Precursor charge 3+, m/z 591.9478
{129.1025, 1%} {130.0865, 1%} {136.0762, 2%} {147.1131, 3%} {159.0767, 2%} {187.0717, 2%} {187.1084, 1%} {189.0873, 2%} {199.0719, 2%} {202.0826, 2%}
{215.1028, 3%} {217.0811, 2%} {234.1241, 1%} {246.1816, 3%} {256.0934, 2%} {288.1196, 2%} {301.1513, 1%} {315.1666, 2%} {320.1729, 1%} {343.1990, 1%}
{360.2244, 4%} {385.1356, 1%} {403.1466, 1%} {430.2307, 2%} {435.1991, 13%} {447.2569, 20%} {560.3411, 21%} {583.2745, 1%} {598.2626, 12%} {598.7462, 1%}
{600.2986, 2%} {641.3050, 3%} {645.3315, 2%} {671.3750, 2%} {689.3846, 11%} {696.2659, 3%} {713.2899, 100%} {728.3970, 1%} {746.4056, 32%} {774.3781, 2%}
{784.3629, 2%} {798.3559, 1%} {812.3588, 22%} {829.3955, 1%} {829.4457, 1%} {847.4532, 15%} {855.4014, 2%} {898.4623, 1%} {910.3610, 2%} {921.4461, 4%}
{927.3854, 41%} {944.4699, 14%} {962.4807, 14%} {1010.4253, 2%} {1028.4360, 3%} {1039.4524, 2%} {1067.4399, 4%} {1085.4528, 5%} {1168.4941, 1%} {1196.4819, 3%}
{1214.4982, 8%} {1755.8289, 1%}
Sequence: RYDYDVDTGEISNVK 0.99
Modifications: none
Elemental formula: C76H116N20O29
Explained intensity: 94%
Protein: Regucalcin (LOC113500261, A0A7E5W7X7)
Protein positions: 204-218
Species: Trichoplusia ni
Observed mass: 1772.822 Da
Residues whose order the peaks leave open: R1-Y2
Labelled peaks:
y(1)-H2O	129.1025
y(1)-NH3	130.0865
immonium Y	136.0762
y(1)	147.1131
TG internal	159.0767
GE internal	187.0717
DV-CO internal	187.1084
DT-CO internal	189.0873
DT-H2O internal	199.0719
SN internal	202.0826
DV internal	215.1028
DT internal	217.0811
y(2)	246.1816
TGE internal	288.1196
SNV internal	301.1513
ISN internal	315.1666
b(2)	320.1729
y(3)-NH3	343.1990
y(3)	360.2244
DTGE internal	403.1466
y(4)-NH3	430.2307
b(3)	435.1991
y(4)	447.2569
y(5)	560.3411
b(4)	598.2626
b(10)-H2O^2	598.7462
y(6)-H2O	671.3750
y(6)	689.3846
b(5)-NH3	696.2659
b(5)	713.2899
y(7)-H2O	728.3970
y(7)	746.4056
a(6)	784.3629
b(6)	812.3588
y(8)-H2O	829.4457
y(8)	847.4532
b(7)-NH3	910.3610
b(7)	927.3854
y(9)-H2O	944.4699
y(9)	962.4807
b(8)-H2O	1010.4253
b(8)	1028.4360
b(9)-H2O	1067.4399
b(9)	1085.4528
b(10)-H2O	1196.4819
b(10)	1214.4982

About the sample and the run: The study's record names Spodoptera frugiperda and Trichoplusia ni. The sample: strain: High Five; material: cells; extract: tryptic peptides, high pH reversed-phase prefractionated; method: MaxQuant Andromeda peak list, HCD FTMS. Enzymatic digestion was performed using trypsin. The peak lists were processed by MaxQuant, which moves fragments of known charge to their 1+ m/z.